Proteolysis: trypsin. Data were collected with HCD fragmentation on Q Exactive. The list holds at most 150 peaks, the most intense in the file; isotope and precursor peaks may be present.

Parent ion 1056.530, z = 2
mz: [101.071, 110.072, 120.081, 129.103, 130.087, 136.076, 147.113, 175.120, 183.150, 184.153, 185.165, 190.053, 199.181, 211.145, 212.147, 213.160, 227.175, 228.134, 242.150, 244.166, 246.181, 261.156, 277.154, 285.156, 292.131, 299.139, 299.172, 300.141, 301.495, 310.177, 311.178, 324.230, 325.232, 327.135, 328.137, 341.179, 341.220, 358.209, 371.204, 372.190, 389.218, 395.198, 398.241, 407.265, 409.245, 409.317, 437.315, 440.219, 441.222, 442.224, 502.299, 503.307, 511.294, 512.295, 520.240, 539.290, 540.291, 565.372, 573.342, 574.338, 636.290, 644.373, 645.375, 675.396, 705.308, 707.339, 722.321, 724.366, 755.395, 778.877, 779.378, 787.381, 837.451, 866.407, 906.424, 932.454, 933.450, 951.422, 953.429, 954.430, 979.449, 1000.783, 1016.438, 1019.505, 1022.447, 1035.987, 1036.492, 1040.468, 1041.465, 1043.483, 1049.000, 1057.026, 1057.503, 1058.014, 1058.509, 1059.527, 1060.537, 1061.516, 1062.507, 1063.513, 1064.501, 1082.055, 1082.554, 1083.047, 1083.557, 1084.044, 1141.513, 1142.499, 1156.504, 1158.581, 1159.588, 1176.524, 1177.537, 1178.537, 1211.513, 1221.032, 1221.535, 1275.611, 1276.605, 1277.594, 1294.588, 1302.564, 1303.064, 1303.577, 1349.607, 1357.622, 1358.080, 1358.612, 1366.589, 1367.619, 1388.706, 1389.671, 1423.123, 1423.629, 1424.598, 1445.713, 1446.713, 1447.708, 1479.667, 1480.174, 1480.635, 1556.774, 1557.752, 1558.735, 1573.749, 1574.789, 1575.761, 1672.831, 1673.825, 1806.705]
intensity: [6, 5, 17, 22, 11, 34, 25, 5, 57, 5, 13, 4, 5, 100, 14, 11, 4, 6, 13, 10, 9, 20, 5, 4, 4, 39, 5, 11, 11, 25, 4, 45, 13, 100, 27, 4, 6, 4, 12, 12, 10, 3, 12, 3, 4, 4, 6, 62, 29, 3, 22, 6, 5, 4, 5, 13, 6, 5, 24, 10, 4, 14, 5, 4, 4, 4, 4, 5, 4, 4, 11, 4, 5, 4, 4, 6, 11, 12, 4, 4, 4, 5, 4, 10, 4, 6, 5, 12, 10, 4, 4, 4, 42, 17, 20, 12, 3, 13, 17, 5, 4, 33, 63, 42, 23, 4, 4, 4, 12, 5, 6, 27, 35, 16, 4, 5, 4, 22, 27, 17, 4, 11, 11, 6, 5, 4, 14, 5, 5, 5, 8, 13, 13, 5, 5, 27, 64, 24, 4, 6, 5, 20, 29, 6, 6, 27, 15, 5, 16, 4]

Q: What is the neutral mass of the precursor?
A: The neutral mass is 2111.045 Da, from (m/z − 1.00728) × 2.

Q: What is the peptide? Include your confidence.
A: YYLVQGLVDEC[+57.0215]QAALQNK
Estimated confidence: almost certain, 99%

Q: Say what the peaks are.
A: 327.14 -> b(2); 440.22 -> b(3); 299.14 -> a(2); 1177.54 -> y(10) M+1; 136.08 -> Imm-Y; 441.22 -> b(3) M+1; 1276.61 -> y(11) M+1; 1176.52 -> y(10); 328.14 -> b(2) M+1; 1445.71 -> y(13); 147.11 -> y(1); 573.34 -> y(5); 129.10 -> y(1)-18; 1275.61 -> y(11); 502.30 -> y(4); 261.16 -> y(2); 1178.54 -> y(10) M+2; 644.37 -> y(6); 539.29 -> b(4); 1061.52 -> y(9); 371.20 -> y(3)-18; 398.24 -> internal-LVQG; 372.19 -> y(3)-17; 300.14 -> a(2) M+1; 130.09 -> y(1)-17; 389.22 -> y(3); 1388.71 -> y(12); 101.07 -> Imm-Q; 503.31 -> y(4) M+1; 1573.75 -> y(14); 341.22 -> internal-LVQ; 932.45 -> y(8); 540.29 -> b(4) M+1; 299.17 -> internal-QGL; 837.45 -> b(7); 511.29 -> a(4); 645.38 -> y(6) M+1; 724.37 -> b(6); 1672.83 -> y(15); 787.38 -> y(14)(2+); 285.16 -> internal-VQG; 707.34 -> b(6)-17; 1043.48 -> y(9)-18; 755.40 -> y(7)-17; 512.30 -> a(4) M+1; 778.88 -> y(14)-17(2+); 442.22 -> b(3) M+2

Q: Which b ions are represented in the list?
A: b2, b3, b4, b6 and b7.

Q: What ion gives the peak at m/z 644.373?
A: The annotation at m/z 644.373 is y(6), which stands for the last 6 residues (AALQNK), charge 1+.

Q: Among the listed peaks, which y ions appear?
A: y1, y2, y3, y4, y5, y6, y8, y9, y10, y11, y12, y13, y14 and y15.